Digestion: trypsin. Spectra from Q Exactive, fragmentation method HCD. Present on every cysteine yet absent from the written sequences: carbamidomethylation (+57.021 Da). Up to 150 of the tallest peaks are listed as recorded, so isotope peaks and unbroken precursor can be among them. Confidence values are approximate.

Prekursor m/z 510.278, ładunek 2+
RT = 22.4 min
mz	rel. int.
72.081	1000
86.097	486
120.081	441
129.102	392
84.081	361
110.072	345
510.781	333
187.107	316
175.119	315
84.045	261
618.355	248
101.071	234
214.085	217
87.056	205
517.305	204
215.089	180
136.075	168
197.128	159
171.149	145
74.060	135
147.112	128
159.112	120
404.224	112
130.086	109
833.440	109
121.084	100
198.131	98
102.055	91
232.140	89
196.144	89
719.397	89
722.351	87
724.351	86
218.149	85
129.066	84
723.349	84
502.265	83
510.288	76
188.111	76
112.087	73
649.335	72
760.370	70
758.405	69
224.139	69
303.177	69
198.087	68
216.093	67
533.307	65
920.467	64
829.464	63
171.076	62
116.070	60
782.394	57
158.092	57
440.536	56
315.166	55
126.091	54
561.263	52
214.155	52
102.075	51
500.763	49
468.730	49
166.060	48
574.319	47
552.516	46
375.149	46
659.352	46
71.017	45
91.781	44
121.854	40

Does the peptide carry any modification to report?
The answer is no.

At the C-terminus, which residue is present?
Arginine, R.

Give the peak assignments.
ion	m/z
y1	175.119
y2	232.140
y3	303.177
y4	404.224
y5	517.305
y6	618.355
y7	719.397
y8	833.440
y9	920.467
b2	187.107
y1-NH3	158.092
a2	159.112
imm. V	72.081
imm. T	74.060
imm. L/I	86.097
imm. N	87.056
imm. R-NH3	112.087
b2 iso1	188.111

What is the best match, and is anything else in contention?
VSNTTLTAGR 99%

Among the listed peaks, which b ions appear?
b2.

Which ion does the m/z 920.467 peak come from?
The ion y9 gives the peak at m/z 920.467; it corresponds to the last 9 residues (SNTTLTAGR), charge 1+.